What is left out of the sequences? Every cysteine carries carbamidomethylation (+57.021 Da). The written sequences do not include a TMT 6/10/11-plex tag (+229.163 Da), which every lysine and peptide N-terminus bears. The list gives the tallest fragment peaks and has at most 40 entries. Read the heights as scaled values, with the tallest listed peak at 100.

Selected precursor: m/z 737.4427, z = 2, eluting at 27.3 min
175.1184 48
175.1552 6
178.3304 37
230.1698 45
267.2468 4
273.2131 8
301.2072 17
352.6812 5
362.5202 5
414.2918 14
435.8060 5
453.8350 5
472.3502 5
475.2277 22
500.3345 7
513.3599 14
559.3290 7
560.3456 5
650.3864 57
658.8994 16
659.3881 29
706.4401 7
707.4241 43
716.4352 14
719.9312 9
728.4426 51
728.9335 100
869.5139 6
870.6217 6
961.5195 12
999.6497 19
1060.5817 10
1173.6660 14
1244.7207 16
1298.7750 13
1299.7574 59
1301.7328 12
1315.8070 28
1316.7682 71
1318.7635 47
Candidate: ALVKEQGDR
Posterior probability: 99%
Molecular formula: C58[13C]8H114N16[15N]2O19
Monoisotopic mass: 1472.8717 Da
Mass error: -0.6 ppm
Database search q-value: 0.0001
Source protein: Coronin-1B (CORO1B, Q9BR76)
Location: 465-473
Order not fixed by the main ion series: Q6-D8
Assigned peaks:
| m/z | ion |
|---|---|
| 175.1184 | y1 |
| 230.1698 | tag ion |
| 273.2131 | a1 |
| 301.2072 | b1 |
| 414.2918 | b2 |
| 435.8060 | b4^2+ |
| 475.2277 | y4 |
| 500.3345 | b5^2+ |
| 513.3599 | b3 |
| 650.3864 | b8^2+ |
| 728.4426 | precursor-H2O^2+ |
| 728.9335 | precursor-NH3^2+ |
| 870.6217 | b4 |
| 961.5195 | y6 |
| 999.6497 | b5 |
| 1060.5817 | y7 |
| 1173.6660 | y8 |
| 1299.7574 | b8 |

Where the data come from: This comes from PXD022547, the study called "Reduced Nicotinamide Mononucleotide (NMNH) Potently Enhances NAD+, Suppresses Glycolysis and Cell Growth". Sample source (organism): Homo sapiens. The digestion used trypsin. Spectra were recorded on Orbitrap Fusion Lumos using HCD fragmentation.